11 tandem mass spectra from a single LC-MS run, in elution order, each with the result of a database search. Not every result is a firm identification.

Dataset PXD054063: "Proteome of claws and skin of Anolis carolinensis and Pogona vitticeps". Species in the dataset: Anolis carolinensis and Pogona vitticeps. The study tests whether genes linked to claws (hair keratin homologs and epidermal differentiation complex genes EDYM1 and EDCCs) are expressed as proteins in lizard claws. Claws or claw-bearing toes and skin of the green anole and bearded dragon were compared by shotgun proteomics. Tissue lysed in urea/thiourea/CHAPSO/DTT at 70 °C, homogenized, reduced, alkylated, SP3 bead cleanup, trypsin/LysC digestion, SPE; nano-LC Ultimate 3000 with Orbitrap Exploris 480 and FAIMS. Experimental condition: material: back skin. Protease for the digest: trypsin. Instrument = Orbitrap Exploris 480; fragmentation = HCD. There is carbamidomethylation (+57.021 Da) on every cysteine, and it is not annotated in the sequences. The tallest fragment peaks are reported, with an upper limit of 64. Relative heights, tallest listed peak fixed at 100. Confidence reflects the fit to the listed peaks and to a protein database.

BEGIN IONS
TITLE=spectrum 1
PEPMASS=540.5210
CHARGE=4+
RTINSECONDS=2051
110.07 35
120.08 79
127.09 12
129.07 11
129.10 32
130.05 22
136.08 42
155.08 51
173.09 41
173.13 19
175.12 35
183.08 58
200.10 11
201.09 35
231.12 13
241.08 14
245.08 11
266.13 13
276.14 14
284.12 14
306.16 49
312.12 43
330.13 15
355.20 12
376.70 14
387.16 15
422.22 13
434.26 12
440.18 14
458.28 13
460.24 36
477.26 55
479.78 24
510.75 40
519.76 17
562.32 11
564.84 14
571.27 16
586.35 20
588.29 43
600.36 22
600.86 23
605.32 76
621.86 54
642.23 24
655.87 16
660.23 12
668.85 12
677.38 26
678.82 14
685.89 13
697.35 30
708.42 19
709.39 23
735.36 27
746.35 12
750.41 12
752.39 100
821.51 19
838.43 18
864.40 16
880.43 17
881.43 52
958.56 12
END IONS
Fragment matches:
y5	708.42
y6 +L	821.51
y7 +H	958.56
y7++	479.78
y10++ +ANV	621.86
y11++ +Q	685.89
y12++ +E	750.41
b2 +QA	200.10
y1-H2O	129.10
y11-NH3++	677.38
b2-NH3	183.08
b3-NH3	312.12
b4-H2O	440.18
b6-H2O	642.23
int(AEE)	330.13
int(ANVH)	422.22
imm. H	110.07
imm. F	120.08
Possible identities:
* QAEESDEQANVHLSK(carb)FRK | 35%
* none of these | 65%

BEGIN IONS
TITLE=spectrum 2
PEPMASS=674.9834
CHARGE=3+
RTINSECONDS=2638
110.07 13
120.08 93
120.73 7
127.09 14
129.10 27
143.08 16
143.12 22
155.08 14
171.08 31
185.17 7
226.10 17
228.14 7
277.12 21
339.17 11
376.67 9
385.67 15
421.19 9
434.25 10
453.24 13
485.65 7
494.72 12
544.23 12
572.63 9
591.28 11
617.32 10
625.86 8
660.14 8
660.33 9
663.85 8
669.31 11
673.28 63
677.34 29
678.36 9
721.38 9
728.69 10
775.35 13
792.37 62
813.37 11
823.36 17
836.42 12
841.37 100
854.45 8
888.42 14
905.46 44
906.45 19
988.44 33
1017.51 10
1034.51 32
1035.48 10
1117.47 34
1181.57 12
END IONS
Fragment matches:
y3 +MRK	434.25
y5 +NE	677.34
y5++	339.17
y6 +D	792.37
y7 +I	905.46
y7++	453.24
y8 +E	1034.51
y9 +F	1181.57
y9++	591.28
b4	544.23
b5 +E	673.28
b6++ +P	385.67
b7 +A	841.37
b7++	421.19
b8 +F	988.44
b8++	494.72
b9 +E	1117.47
y1-H2O	129.10
y6-NH3	775.35
y7-NH3	888.42
b6-H2O++	376.67
b7-H2O	823.36
int(FE)	277.12
imm. F	120.08
Possible identities:
* EREEEPAFEIDNEMRK at M+1 | 99%
Formula: C84H132N24O32S | Monoisotopic mass: 2020.9160 Da | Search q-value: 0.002 | Source protein: Titin (TTN, A0ABM5EUM0)

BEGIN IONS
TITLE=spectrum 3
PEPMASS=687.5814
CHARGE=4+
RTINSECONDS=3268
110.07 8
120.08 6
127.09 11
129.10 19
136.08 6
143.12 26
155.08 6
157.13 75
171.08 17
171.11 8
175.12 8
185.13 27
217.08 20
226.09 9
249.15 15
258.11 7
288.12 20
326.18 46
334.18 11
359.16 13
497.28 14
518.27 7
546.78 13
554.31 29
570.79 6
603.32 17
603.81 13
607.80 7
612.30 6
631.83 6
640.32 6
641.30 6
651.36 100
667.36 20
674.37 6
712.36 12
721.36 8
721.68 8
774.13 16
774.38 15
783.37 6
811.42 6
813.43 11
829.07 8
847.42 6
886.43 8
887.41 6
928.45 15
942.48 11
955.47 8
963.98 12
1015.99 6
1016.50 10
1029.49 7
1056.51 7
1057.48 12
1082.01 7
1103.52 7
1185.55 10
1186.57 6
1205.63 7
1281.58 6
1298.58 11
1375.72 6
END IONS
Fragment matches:
y1 +R	175.12
y4 +HLE	554.31
y6 +SA	712.36
y7 +T	813.43
y8 +D	928.45
y9 +Q	1056.51
y10 +E	1185.55
y16++	963.98
y17++ +M	1029.49
b2 +AI	185.13
y16-NH3++	955.47
a2	157.13
int(DAA)	258.11
int(TDA)	288.12
int(TDAA)	359.16
imm. H	110.07
Possible identities:
* AITDAAM(ox)MAEELK(carb)KEQDTSAHLER | 15%
* AITDAAM(ox)MAEELKK(carb)EQDTSAHLER | 10%
* AITDAAMM(ox)AEELK(carb)KEQDTSAHLER | 5%
* none of these | 70%

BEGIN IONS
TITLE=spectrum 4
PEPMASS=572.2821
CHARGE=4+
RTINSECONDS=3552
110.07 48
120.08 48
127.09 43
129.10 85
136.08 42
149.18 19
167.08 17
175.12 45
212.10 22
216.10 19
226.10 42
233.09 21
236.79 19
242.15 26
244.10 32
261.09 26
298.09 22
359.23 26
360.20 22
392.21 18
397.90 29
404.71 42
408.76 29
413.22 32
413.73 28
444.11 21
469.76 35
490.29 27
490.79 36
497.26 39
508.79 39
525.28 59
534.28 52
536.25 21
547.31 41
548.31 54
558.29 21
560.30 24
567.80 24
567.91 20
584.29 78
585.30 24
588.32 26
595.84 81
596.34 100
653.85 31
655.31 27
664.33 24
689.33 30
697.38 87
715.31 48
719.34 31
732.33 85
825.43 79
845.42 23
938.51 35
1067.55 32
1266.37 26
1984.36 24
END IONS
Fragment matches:
y1 +R	175.12
y3 +AN	360.20
y4 +H	497.26
y5 +S	584.29
y6 +L	697.38
y7 +Q	825.43
y7++	413.22
y8 +I	938.51
y8++	469.76
y9 +E	1067.55
y9++	534.28
y11++ +EM	664.33
b4	560.30
b6 +GD	732.33
b7 +L	845.42
y7-NH3++	404.71
y9-H2O++	525.28
b6-NH3	715.31
b9-NH3++	536.25
int(ME-CO)	233.09
int(IQ)	242.15
int(ME)	261.09
imm. H	110.07
Possible identities:
* KK(carb)MEGDLNEMEIQLSHANR | 80%
* K(carb)KMEGDLNEMEIQLSHANR | 5%

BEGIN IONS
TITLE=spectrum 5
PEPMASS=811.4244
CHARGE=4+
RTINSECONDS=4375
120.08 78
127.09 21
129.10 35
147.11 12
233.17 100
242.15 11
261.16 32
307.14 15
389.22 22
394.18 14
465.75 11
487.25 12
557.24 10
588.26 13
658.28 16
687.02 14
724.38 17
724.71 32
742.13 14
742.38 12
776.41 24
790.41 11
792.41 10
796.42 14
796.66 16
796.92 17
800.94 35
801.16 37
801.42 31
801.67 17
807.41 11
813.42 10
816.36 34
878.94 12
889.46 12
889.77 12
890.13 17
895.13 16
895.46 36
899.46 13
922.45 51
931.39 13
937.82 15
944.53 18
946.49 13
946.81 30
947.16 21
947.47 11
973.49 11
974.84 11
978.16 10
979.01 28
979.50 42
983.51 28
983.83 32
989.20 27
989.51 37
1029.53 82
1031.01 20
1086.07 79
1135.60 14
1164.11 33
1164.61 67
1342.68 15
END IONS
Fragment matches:
y1 +K	147.11
y2 +C	307.14
y3 +S	394.18
y4 +Y	557.24
y5 +T	658.28
y7 +SA	816.36
y8 +D	931.39
y10++ +PF	588.26
y15++	878.94
y16++ +S	922.45
y17++ +L	979.01
y18++ +T	1029.53
y19++ +L	1086.07
y19+++	724.38
y20++ +V	1135.60
y21++ +G	1164.11
y21+++	776.41
y24+++ +NNQ	895.13
b2 +FL	261.16
b3 +Q	389.22
b8	973.49
b8++	487.25
b26+++	979.50
y1-H2O	129.10
a2	233.17
int(LQ)	242.15
imm. F	120.08
y19+++ isotope	724.71
y24+++ isotope	895.46
y21++ isotope	1164.61
Possible identities:
* FLQK(carb)NNQGVLTLSIRKPSPFDSATYSCK | 85%
* none of these | 15%
Formula: C143H228N40O44S | Monoisotopic mass: 3241.6554 Da | Mass error: +4.0 ppm | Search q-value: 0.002 | Source protein: Myosin-binding protein C, fast-type isoform X1 (MYBPC2, A0A6J0UT60)

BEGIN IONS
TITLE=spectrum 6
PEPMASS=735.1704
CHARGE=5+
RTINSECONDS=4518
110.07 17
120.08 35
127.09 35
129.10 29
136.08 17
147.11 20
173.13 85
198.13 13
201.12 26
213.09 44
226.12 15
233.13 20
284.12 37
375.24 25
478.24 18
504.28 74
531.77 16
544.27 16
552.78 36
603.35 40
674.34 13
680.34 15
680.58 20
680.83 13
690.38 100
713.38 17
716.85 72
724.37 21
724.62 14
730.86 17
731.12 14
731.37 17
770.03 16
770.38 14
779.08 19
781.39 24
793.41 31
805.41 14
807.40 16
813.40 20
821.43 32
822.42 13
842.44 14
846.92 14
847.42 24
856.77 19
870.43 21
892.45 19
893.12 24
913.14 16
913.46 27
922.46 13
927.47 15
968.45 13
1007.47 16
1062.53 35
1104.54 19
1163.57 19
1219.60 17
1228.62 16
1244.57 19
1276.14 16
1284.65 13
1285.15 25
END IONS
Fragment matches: no assignments
Possible identities: unassigned

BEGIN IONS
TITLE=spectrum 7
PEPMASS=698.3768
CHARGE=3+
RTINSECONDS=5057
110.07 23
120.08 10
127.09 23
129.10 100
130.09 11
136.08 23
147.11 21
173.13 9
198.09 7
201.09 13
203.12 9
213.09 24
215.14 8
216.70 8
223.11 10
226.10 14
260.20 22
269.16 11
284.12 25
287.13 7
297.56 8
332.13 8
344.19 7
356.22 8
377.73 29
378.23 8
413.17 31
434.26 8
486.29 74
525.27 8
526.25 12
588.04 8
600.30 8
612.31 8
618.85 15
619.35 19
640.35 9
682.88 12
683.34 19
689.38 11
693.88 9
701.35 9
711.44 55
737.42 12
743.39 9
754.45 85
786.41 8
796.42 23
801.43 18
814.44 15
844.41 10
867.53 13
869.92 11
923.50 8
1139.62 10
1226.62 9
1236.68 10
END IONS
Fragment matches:
y1 +K	147.11
y2 +L	260.20
y4 +PE	486.29
y6 +PK(carb)	754.45
y6++	377.73
y7 +L	867.53
y7++	434.26
y11++	640.35
b4	287.13
b7 +AEI	600.30
b8 +T	701.35
b9 +L	814.44
y1-H2O	129.10
y1-NH3	130.09
y6-NH3	737.42
y17-H2O++	923.50
b8-H2O	683.34
b9-H2O	796.42
int(PDA)	284.12
int(PDAE)	413.17
int(PDAEL)	526.25
Possible identities:
* ASAGAEITLPDAELPK(carb)PELK | 40%
* none of these | 60%

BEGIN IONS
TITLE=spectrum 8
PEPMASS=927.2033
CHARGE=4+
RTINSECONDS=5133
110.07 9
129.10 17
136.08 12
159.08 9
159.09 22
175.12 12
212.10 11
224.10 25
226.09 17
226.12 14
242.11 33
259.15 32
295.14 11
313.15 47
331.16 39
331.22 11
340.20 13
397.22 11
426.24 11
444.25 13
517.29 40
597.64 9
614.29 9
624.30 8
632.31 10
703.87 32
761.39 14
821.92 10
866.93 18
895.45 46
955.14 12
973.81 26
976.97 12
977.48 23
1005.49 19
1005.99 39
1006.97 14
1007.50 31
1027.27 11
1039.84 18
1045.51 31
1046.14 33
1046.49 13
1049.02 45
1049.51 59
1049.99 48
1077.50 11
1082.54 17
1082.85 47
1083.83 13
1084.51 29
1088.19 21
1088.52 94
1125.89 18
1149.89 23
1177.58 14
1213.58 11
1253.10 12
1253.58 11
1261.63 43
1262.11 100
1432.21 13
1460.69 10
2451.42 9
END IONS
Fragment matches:
y1 +R	175.12
y2 +R	331.22
y4 +GE	517.29
y4++	259.15
y5 +N(deam)	632.31
y11++	703.87
y12++ +D	761.39
y14++ +PN	866.93
y15++ +G	895.45
y16++ +Y	976.97
y17++ +G	1005.49
y18++ +S	1049.02
y19++ +A	1084.51
y20++ +W	1177.58
y22++ +PA	1261.63
y29+++	1088.19
y30+++ +I	1125.89
b2 +GT	159.08
b4 +TA	331.16
b5 +I	444.25
y22-NH3++	1253.10
b3-H2O	242.11
b4-H2O	313.15
b5-H2O	426.24
int(PNK)	340.20
int(GPNK)	397.22
imm. Y	136.08
imm. W	159.09
y17++ isotope	1005.99
Possible identities:
* GTTAIENTGPNKPAWASGYGPNDFQLLCLN(deam)GERR | 90%
Formula: C160H245N47O53S | Monoisotopic mass: 3704.7642 Da | Mass error: +5.4 ppm | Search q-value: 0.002

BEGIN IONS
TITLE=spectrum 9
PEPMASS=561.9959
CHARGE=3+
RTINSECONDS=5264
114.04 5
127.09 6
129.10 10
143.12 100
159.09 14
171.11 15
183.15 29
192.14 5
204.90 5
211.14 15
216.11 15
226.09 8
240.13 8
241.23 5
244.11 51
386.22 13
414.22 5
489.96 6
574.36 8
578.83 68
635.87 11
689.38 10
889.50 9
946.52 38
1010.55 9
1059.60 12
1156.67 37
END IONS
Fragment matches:
y5	574.36
y6 +D	689.38
y8 +SL	889.50
y9 +G	946.52
y10 +I	1059.60
y11 +P	1156.67
y11++	578.83
b2 +GI	171.11
b4 +GW	414.22
y1-H2O	129.10
a2	143.12
a4	386.22
int(IP-CO)	183.15
int(IP)	211.14
int(GW-CO)	216.11
int(GW)	244.11
imm. W	159.09
Possible identities:
* GIGWIPIGSLDVEKAK at M+1 | 90%
Formula: C78H127N19O22 | Monoisotopic mass: 1681.9403 Da | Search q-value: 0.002

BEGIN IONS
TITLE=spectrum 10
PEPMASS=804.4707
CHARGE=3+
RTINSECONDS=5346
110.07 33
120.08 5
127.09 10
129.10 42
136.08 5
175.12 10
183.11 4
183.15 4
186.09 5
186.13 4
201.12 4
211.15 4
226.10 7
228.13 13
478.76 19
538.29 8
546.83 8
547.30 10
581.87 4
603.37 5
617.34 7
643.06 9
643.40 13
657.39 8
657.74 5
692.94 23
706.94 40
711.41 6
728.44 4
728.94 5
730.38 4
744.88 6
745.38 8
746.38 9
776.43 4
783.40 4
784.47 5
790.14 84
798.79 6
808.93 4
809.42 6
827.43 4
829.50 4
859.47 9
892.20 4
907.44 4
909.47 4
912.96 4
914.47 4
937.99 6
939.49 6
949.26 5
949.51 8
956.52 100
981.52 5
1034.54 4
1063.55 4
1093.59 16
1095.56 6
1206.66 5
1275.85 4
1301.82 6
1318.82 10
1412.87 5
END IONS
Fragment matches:
y1 +R	175.12
y5	617.34
y6 +E	746.38
y7 +L	859.47
y8 +P	956.52
y8++	478.76
y9 +H	1093.59
y9++	547.30
y10 +L	1206.66
b2 +LN	228.13
b6	711.41
b9++ +PLK(carb)	546.83
b10++ +I	603.37
b11 +L	1318.82
b12++ +H	728.44
y8-NH3	939.49
b5-NH3	538.29
precursor-NH3+++	798.79
int(TV-H2O)	183.11
int(PL-CO)	183.15
int(TV)	201.12
int(PL)	211.15
imm. H	110.07
b12++ isotope	728.94
Possible identities:
* LNVDLRPLK(carb)ILHPLENQTVR | 80%
* none of these | 20%

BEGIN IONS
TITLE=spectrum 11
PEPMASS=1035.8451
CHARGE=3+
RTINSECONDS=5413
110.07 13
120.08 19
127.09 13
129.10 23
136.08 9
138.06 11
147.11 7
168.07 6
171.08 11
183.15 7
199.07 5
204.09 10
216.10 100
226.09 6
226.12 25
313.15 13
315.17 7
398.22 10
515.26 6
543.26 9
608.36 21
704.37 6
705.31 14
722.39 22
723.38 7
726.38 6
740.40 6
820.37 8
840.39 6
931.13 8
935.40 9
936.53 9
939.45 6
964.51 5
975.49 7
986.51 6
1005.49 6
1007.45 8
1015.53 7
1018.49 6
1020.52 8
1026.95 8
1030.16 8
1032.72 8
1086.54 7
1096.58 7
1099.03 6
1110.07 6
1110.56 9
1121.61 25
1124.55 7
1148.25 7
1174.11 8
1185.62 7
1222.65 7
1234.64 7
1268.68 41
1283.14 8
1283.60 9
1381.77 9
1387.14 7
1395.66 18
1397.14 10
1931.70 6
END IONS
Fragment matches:
y1 +K	147.11
y3 +NH	398.22
y5 +PL	608.36
y6 +N	722.39
y8 +TI	936.53
y10 +GQ	1121.61
y11 +F	1268.68
y12 +I	1381.77
y19++	1124.55
y22++ +SMV	1283.14
y24++ +PQ	1395.66
b2 +TN	216.10
b3 +V	315.17
y1-H2O	129.10
y24-NH3++	1387.14
b2-NH3	199.07
b8-NH3	840.39
int(PQ)	226.12
int(PQS)	313.15
int(PQSMV)	543.26
imm. H	110.07
imm. F	120.08
imm. Y	136.08
Possible identities:
* TNVPQSMVNYDCSNLIFGQTINPLNHK at M+1 | 90%
Formula: C134H210N38O43S2 | Monoisotopic mass: 3103.4855 Da | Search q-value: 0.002